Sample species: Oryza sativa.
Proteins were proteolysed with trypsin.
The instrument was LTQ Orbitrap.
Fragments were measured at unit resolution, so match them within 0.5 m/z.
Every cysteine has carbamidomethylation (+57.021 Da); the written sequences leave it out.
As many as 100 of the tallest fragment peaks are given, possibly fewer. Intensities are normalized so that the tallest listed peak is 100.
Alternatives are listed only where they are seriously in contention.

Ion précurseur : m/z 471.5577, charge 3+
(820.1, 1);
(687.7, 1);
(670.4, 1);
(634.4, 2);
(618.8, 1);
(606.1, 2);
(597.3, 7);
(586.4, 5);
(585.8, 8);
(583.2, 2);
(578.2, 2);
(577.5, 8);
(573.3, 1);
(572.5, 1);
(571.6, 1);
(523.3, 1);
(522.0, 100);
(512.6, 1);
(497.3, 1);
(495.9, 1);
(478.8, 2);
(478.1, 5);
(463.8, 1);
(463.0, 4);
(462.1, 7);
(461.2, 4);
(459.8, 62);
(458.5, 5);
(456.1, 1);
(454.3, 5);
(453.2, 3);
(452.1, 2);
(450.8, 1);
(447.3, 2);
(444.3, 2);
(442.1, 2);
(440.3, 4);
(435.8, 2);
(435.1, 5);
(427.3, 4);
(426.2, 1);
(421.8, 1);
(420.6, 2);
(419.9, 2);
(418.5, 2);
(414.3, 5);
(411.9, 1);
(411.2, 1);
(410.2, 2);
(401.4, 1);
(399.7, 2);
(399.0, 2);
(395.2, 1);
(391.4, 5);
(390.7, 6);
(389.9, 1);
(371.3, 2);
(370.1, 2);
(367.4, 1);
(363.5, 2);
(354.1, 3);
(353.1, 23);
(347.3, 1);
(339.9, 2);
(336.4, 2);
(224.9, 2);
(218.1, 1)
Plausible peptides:
  EIQSQHDDLEAK (99%)
PTMs: none
Formula: C58H93N17O24
Matched intensity: 45%
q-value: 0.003
Protein: Nucleosome assembly protein 1;2 (NAP1;2, Q53WK4)
Position in protein: 66-77
Organism: Oryza sativa
Observed mass: 1411.651 Da
Fragment matches:
353.1: b3-H2O or b6-H2O²⁺
371.3: b3
414.3: y7²⁺
419.9: b7²⁺
440.3: b4-H2O
478.1: y8²⁺
522.0: y9²⁺
577.5: y10-NH3²⁺
585.8: y10²⁺